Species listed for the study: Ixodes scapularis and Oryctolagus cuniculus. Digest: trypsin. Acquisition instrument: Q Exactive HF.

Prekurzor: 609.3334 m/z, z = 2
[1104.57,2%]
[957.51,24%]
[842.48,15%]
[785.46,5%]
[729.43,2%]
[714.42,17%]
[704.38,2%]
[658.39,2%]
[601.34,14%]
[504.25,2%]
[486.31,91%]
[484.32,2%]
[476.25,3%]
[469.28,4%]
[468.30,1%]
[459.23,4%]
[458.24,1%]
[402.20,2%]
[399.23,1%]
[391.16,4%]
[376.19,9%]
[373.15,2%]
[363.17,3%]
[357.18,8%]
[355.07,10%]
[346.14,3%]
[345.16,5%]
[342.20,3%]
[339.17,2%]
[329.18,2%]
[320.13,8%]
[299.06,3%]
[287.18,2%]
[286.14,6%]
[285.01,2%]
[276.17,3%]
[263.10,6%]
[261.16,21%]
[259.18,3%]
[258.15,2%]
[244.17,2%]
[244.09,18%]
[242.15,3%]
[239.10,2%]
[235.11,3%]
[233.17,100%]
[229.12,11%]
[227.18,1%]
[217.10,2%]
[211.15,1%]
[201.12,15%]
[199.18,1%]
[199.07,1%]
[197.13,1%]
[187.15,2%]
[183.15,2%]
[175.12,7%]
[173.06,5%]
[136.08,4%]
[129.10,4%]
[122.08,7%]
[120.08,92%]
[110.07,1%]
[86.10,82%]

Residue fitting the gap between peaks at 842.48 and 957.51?
The observed gap, 115.03, agrees with the residue mass of aspartate (D), 115.03.

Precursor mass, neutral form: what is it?
A neutral mass of 1216.652 Da follows from (m/z − 1.00728) × 2.

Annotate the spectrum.
y1 +R (175.12), y2 +T (276.17), y4 +PL (486.31), y5 +D (601.34), y6 +L (714.42), y7 +A (785.46), y8 +G (842.48), y9 +D (957.51), y10 +F (1104.57), b2 +LF (261.16), b3 +D (376.19), b5 +GA (504.25), y4-H2O (468.30), y4-NH3 (469.28), a2 (233.17), a5 (476.25), int DG (173.06), int PL-CO (183.15), int LD-CO (201.12), int PL (211.15), int LD (229.12), int FD-CO (235.11), int GAL (242.15), int DGA (244.09), int FD (263.10), int FDG (320.13), int DGAL (357.18), int FDGA (391.16), imm(L/I) (86.10), imm(F) (120.08)

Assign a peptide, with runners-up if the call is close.
LFDGALDPLTR, confident

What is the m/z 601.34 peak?
Identity of m/z 601.34: y5 - the last 5 residues (DPLTR), charge 1+.

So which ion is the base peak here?
m/z 233.17: a2, the first 2 residues (LF), charge 1+, minus CO.

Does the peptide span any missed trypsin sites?
None present.